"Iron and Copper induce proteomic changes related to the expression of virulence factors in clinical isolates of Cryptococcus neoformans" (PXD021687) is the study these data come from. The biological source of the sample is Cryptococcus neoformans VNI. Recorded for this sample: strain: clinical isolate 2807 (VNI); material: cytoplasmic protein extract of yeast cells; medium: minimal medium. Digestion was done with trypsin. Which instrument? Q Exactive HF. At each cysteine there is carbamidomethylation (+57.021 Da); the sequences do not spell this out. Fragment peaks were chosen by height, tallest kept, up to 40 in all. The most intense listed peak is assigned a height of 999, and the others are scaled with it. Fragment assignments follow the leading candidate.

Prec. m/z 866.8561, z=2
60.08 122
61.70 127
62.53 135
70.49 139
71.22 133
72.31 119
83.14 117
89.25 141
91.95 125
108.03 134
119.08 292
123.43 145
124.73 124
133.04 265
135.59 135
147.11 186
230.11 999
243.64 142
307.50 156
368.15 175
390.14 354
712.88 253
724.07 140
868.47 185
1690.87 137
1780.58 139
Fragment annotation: 230.11 is b2, 390.14 is b3, 133.04 is imm(C(cam)), 147.11 is y1
First choice: TQCSYACSDHASFAK 60%